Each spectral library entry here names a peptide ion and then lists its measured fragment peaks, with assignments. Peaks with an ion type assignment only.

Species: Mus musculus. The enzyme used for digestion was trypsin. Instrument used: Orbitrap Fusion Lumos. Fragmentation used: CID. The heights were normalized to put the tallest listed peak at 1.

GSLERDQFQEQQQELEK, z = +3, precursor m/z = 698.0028
-----
276.155/0.13 "y(2)"
389.239/0.20 "y(3)"
451.732/0.09 "y(7)^2"
467.224/0.12 "b(8)^2"
516.253/0.12 "y(8)^2"
518.281/0.31 "y(4)"
522.247/0.17 "b(9)-H2O^2"
522.743/0.19 "b(9)-NH3^2"
531.254/0.46 "b(9)^2"
543.288/0.11 "b(5)"
571.277/0.11 "y(9)-H2O^2"
580.282/0.23 "y(9)^2"
586.770/0.15 "b(10)-H2O^2"
587.266/0.16 "b(10)-NH3^2"
595.775/0.48 "b(10)^2"
629.316/0.06 "y(5)-NH3"
645.306/0.08 "y(10)-NH3^2"
646.340/0.62 "y(5)"
649.985/0.18 "y(15)^3"
650.799/0.09 "b(11)-H2O^2"
651.295/0.14 "b(11)-NH3^2"
653.817/0.26 "y(10)^2"
659.805/0.59 "b(11)^2"
714.828/0.10 "b(12)-H2O^2"
715.324/0.14 "b(12)-NH3^2"
723.833/0.49 "b(12)^2"
757.375/0.09 "y(6)-NH3"
774.399/0.64 "y(6)"
779.354/0.08 "b(13)-NH3^2"
786.374/0.34 "b(7)"
787.863/0.37 "b(13)^2"
843.875/0.11 "b(14)-NH3^2"
844.894/0.09 "y(13)-NH3^2"
852.384/0.39 "b(14)^2"
885.431/0.13 "y(7)-NH3"
899.921/0.10 "b(15)-H2O^2"
900.417/0.22 "b(15)-NH3^2"
902.457/0.53 "y(7)"
908.926/0.60 "b(15)^2"
917.931/0.25 "y(14)^2"
933.442/0.56 "b(8)"
964.442/0.14 "b(16)-H2O^2"
964.938/0.26 "b(16)-NH3^2"
973.447/1.00 "b(16)^2"
1013.488/0.08 "y(8)-H2O"
1014.475/0.12 "y(8)-NH3"
1031.499/0.72 "y(8)"
1061.499/0.29 "b(9)"
1142.534/0.06 "y(9)-NH3"
1159.557/0.14 "y(9)"
1190.541/0.19 "b(10)"
-----
Conf.: firm

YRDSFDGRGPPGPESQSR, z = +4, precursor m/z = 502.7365
-----
239.124/0.02 "y(4)^2"
262.151/0.05 "y(2)"
343.166/0.25 "y(6)-H2O^2"
352.172/0.24 "y(6)^2"
384.512/0.05 "b(10)^3"
390.209/0.05 "y(3)"
392.667/0.03 "b(6)^2"
408.874/0.03 "y(12)^3"
435.870/0.04 "b(12)^3"
468.220/0.03 "b(13)^3"
468.556/0.03 "b(13)^3 M+1"
477.241/0.27 "y(4)"
511.235/0.27 "b(14)^3"
527.738/0.03 "b(9)^2"
540.246/0.05 "b(15)^3"
576.266/0.03 "b(10)^2"
582.932/0.05 "b(16)^3"
588.273/0.05 "y(5)-H2O"
606.284/0.09 "y(5)"
653.302/1.00 "b(12)^2"
661.318/0.04 "y(13)-H2O^2"
670.318/0.04 "y(13)^2"
766.349/0.07 "b(14)^2"
784.324/0.07 "b(6)"
-----
Conf.: firm

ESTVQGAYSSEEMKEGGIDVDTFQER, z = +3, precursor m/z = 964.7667
-----
584.267/0.07 "b(6)-H2O"
655.304/0.11 "b(7)-H2O"
680.334/0.05 "y(5)"
747.363/0.11 "y(13)^2"
795.363/0.22 "y(6)"
812.882/0.07 "y(14)^2"
818.369/0.06 "b(8)-H2O"
859.055/0.06 "y(23)^3"
894.431/0.12 "y(7)"
923.414/0.05 "b(9)"
933.417/0.05 "b(18)-H2O^2"
933.913/0.07 "b(18)-NH3^2"
985.442/0.09 "y(17)^2"
999.928/0.06 "b(19)^2"
1009.458/0.39 "y(8)"
1019.965/0.05 "y(18)-H2O^2"
1028.958/0.28 "y(18)^2"
1049.475/0.09 "b(20)^2"
1110.489/0.52 "y(19)^2"
1122.530/0.07 "y(9)"
1146.009/0.07 "y(20)^2"
1165.519/0.07 "y(21)-H2O^2"
1174.518/1.00 "y(21)^2"
1230.036/0.24 "y(22)-NH3^2"
1236.590/0.09 "y(11)"
1238.549/0.62 "y(22)^2"
1288.080/0.12 "y(23)^2"
1338.611/0.06 "y(24)^2"
1365.632/0.05 "y(12)"
-----
Conf.: firm

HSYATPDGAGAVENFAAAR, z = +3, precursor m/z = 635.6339
-----
246.155/0.14 "y(2)"
317.192/0.42 "y(3)"
388.229/0.22 "y(4)"
439.230/0.18 "y(8)^2"
450.695/0.08 "b(9)^2"
479.207/0.12 "b(10)^2"
503.259/0.10 "y(10)^2"
505.718/0.11 "b(11)-H2O^2"
514.724/0.60 "b(11)^2"
535.299/0.09 "y(5)"
555.253/0.13 "b(12)-H2O^2"
560.244/0.07 "b(5)"
564.258/0.65 "b(12)^2"
619.774/0.13 "b(13)-H2O^2"
628.780/0.10 "b(13)^2"
649.341/0.27 "y(6)"
685.802/0.09 "b(14)^2"
686.304/0.09 "b(14)^2 M+1"
750.330/0.08 "b(15)-H2O^2"
759.336/0.38 "b(15)^2"
761.357/0.09 "y(7)-NH3"
778.383/0.77 "y(7)"
785.847/0.18 "b(16)-H2O^2"
794.853/1.00 "b(16)^2"
821.370/0.12 "b(17)-H2O^2"
830.372/0.52 "b(17)^2"
856.881/0.09 "b(18)-H2O^2"
865.891/0.50 "b(18)^2"
877.451/0.36 "y(8)"
900.384/0.10 "b(9)"
957.405/0.07 "b(10)"
1028.440/0.29 "b(11)"
-----
Conf.: firm